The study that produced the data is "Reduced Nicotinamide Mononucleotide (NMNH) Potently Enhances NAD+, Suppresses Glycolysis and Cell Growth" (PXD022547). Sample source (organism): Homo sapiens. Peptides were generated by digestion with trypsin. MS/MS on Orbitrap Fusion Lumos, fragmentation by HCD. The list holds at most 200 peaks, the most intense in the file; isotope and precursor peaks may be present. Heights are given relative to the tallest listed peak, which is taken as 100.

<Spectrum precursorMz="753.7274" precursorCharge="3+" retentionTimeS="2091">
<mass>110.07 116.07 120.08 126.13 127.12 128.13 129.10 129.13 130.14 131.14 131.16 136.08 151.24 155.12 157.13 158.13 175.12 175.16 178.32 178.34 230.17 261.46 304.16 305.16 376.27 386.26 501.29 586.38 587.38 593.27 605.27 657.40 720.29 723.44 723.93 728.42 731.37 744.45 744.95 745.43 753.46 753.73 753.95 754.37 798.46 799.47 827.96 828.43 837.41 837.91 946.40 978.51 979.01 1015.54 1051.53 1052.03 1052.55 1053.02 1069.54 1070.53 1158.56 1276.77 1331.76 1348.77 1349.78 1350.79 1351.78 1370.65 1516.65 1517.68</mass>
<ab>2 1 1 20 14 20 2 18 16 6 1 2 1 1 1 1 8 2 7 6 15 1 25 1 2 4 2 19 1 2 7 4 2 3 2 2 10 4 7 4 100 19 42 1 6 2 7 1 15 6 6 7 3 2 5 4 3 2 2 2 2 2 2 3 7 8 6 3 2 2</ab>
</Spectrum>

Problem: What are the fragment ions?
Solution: y1 +R (175.12), y2 +E (304.16), y4 +WD (605.27), y5 +D (720.29), y7 +PE (946.40), y10(2+) +ASK(+229.16) (731.37), y12(2+) +PD (837.41), b3 +IK(+229.16)D (586.38), b5 +PD (798.46), b8(2+) +ASK(+229.16) (657.40), b11(2+) +PED (827.96), b13(2+) +WD (978.51), parent(3+) (753.73), internal PDASK(+229.16) (728.42), tag ion (230.17), reporter ion (126.13), reporter ion (127.12), reporter ion (128.13), reporter ion (129.13), reporter ion (130.14), reporter ion (131.14), y2 isotope (305.16), b3 isotope (587.38), b5 isotope (799.47), y12(2+) isotope (837.91), b13(2+) isotope (979.01)

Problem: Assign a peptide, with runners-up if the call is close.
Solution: IK(+229.16)DPDASK(+229.16)PEDWDER
Reliability: 99%